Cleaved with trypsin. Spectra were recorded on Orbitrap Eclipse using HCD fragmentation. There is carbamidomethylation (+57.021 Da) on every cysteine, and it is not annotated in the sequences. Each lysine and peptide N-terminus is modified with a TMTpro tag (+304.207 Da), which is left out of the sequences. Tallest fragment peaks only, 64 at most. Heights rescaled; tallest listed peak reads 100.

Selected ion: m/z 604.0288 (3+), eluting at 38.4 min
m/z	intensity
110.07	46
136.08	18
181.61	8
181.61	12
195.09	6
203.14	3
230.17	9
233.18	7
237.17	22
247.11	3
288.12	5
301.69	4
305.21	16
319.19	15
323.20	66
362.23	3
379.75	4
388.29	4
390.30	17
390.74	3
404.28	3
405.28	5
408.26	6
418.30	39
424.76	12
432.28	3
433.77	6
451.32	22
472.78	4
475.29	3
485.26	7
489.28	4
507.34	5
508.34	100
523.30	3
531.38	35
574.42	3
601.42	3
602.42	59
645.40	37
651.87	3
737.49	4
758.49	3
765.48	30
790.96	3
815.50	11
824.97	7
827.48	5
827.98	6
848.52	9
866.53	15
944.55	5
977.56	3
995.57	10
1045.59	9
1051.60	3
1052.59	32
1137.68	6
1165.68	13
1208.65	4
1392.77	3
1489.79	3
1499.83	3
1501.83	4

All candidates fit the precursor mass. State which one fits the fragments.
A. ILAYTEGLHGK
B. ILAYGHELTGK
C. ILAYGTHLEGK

Result: A, ILAYTEGLHGK. Matched fragment ions of the b and y series: 23 for A, 11 for B and 12 for C.

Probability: 0.99
Fragment annotation:
451.32,y1
508.34,y2
645.40,y3
323.20,y3(2+)
758.49,y4
379.75,y4(2+)
815.50,y5
408.26,y5(2+)
944.55,y6
472.78,y6(2+)
1045.59,y7
523.30,y7(2+)
1208.65,y8
1392.77,y10
418.30,b1
531.38,b2
602.42,b3
765.48,b4
866.53,b5
995.57,b6
1052.59,b7
1165.68,b8
651.87,b9(2+)
848.52,b5-H2O
977.56,b6-H2O
390.30,a1
574.42,a3
737.49,a4
1137.68,a8
195.09,internal HG
288.12,internal TEG
110.07,H immonium
136.08,Y immonium
305.21,cleaved tag